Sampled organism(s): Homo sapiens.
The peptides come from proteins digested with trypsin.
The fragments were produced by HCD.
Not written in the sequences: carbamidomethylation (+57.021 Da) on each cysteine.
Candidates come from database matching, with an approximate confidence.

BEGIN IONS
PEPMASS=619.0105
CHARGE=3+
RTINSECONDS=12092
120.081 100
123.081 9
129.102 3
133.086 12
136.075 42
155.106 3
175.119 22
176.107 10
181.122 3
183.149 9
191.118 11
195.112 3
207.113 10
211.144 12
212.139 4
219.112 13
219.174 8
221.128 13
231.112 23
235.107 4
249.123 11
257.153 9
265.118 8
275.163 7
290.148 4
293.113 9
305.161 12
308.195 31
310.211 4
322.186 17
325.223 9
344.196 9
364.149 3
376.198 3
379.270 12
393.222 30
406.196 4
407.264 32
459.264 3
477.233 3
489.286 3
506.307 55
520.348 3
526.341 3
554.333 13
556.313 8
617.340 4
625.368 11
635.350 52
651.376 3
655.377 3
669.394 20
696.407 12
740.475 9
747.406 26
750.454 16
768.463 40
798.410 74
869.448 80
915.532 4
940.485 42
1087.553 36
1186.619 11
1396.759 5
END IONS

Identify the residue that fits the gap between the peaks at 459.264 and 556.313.
The interval measures 97.049 and matches proline (P), residue mass 97.053.

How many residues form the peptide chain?
The peptide is 16 residues long.

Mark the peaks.
Imm-F	120.08
y7	869.45
y6	798.41
y4	506.31
y5	635.35
y8	940.49
Imm-Y	136.08
b7	768.46
y9	1087.55
int PPLV	407.26
int LPP	308.20
y3	393.22
y13++	747.41
b2-H2O	231.11
y1	175.12
b6	669.39
y2	322.19
b7-H2O	750.45
a2	221.13
int FA	219.11
int PPLVF	554.33
int LP	211.14
y2-NH3	305.16
int PPLVFA	625.37
int FA-CO	191.12
y10	1186.62
b2	249.12
int AY-CO	207.11
int YQ[Deamidated]	293.11
int LP-CO	183.15
b3-H2O	344.20
b5	556.31
int YQ[Deamidated]-CO	265.12
y12	1396.76
int AY	235.11
int FAA	290.15
int PLV	310.21
b8	915.53
int YQ[Deamidated]L	406.20
int AYQ[Deamidated]	364.15
b4	459.26
int PP	195.11
y4-NH3	489.29
y3-NH3	376.20
int AYQ[Deamidated]L	477.23

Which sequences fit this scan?
FTLPPLVFAAYQ[Deamidated]LAFR
Certainty: firm, 99%

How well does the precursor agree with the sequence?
+0.9 ppm, based on a calculated m/z of 619.0099.

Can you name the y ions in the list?
y1, y2, y3, y4, y5, y6, y7, y8, y9, y10, y12 and y13.

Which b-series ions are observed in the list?
b2, b4, b5, b6, b7 and b8.